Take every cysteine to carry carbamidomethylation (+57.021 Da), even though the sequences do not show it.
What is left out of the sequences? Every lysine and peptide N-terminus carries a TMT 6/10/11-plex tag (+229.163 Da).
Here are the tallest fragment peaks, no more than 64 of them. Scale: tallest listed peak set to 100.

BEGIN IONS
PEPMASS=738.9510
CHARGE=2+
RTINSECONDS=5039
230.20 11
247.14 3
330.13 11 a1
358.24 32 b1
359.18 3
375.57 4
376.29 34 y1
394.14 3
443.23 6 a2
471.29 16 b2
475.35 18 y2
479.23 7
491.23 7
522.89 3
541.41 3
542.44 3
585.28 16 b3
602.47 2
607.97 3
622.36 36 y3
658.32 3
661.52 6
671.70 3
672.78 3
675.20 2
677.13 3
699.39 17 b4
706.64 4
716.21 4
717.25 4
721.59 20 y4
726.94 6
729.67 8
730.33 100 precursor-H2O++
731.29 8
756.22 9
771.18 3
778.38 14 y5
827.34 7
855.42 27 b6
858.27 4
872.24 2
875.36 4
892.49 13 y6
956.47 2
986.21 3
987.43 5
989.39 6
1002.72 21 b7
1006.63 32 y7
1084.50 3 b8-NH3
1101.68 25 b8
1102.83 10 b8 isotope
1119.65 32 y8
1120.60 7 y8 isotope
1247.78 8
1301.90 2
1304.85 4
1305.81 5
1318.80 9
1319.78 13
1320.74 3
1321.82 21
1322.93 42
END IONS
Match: QINNGVFVK - 99%
Elemental formula: C62[13C]8H115N15[15N]2O17
Calculated mass: 1475.8866 Da
Precursor mass error: +0.6 ppm
Intensity explained: 65%
Bond coverage: 8 of 8
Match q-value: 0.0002
Protein match: Multisubstrate pseudouridine synthase 7 (PAPYR_1242, A0ABQ8USG0)
Location: 753-761
Residues the ladder does not order: none

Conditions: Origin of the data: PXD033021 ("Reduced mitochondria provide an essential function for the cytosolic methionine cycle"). organism=Paratrimastix pyriformis. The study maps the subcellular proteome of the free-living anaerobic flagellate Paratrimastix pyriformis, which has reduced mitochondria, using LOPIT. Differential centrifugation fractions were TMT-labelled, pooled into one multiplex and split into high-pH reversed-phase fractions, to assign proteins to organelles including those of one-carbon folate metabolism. Sample details: material: cells; tmt channels: differential centrifugation subcellular fractions (LOPIT). The protein sample was treated with trypsin for digestion. These are CID spectra acquired on Orbitrap Fusion. Fragment tolerance: 0.5 m/z.